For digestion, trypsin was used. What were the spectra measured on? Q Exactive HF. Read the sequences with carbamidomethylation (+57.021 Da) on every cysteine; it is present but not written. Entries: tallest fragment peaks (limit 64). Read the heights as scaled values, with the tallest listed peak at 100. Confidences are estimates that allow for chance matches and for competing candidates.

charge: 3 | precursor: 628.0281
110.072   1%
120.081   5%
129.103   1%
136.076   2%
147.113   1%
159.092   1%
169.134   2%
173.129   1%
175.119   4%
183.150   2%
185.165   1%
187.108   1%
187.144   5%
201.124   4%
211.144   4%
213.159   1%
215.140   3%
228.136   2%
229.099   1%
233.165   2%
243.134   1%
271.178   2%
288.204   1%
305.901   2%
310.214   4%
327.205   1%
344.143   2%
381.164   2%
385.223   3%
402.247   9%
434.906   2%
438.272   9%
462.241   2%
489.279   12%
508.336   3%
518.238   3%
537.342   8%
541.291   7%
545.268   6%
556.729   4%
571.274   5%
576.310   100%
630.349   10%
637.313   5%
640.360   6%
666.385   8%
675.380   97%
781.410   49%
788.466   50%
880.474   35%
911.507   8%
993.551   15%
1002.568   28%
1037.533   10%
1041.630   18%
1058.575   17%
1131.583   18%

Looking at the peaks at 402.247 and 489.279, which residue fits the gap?
Here the gap is 87.032, a match for serine (S) with its residue mass of 87.032.

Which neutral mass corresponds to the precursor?
Subtract 1.00728 from the m/z and multiply the result by 3: 1881.062 Da.

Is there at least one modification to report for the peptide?
No modifications to list.

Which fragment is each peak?
576.310 -> y6, 675.380 -> y7, 788.466 -> y8, 1002.568 -> y10, 489.279 -> y5, 438.272 -> internal PIVQ, 402.247 -> y4, 666.385 -> internal PIVQVE, 537.342 -> internal PIVQV, 187.144 -> a2, 175.119 -> y1, 310.214 -> internal PIV, 211.144 -> internal PI, 385.223 -> y4-NH3, 215.140 -> b2, 183.150 -> internal PI-CO, 228.136 -> internal VQ, 271.178 -> y2-NH3, 327.205 -> internal VQV, 288.204 -> y2, 213.159 -> internal IV, 185.165 -> internal IV-CO, 187.108 -> internal VS

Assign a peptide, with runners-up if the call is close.
ITPIVQVEDVLVSSGGIR
Confidence in the match: 0.99

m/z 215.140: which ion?
m/z 215.140 is b2: the first 2 residues (IT), charge 1+.

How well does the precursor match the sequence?
Calculation gives m/z 628.0263, hence an error of +2.8 ppm.

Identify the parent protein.
Transmembrane protein (TGVEG_219810, A0A125YV98, Toxoplasma gondii), residues 137 to 154; the same sequence is also encoded elsewhere (other genes: 1).